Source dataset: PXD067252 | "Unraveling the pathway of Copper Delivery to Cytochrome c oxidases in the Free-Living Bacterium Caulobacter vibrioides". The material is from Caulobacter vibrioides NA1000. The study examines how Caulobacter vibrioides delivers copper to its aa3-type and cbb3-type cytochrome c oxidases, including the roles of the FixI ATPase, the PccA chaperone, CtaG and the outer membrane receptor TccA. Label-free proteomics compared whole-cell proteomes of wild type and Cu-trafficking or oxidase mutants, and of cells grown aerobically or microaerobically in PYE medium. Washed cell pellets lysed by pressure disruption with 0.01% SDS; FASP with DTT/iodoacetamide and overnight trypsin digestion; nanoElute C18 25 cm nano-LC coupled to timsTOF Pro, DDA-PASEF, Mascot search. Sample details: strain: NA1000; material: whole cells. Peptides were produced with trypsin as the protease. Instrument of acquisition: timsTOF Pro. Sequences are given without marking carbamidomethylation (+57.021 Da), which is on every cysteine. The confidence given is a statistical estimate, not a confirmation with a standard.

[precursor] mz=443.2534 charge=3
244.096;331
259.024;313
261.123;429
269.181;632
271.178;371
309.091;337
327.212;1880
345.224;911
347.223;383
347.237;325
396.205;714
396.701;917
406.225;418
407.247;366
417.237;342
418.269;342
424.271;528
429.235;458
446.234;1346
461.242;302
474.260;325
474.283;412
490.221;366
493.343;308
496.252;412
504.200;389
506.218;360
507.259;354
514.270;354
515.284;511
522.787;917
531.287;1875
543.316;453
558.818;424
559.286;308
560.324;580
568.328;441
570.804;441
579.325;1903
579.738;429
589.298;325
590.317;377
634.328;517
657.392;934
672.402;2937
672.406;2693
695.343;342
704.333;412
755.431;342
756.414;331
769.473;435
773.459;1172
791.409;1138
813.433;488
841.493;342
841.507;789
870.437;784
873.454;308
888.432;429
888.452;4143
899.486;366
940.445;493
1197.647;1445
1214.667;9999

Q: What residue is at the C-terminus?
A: Arginine [R].

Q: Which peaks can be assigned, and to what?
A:
345.224	y3
474.260	y4
531.287	y5
791.409	y7
396.205	y7++
888.452	y8
522.787	y9++
579.325	y10++
1214.667	y11
269.181	b5++
271.178	y2-NH3
327.212	y3-H2O
514.270	y5-NH3
870.437	y8-H2O
570.804	y10-NH3++
1197.647	y11-NH3
568.328	b11-H2O++
261.123	int(PY)

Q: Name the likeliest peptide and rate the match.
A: LGLRPPYGEGIR
Estimated probability: 99%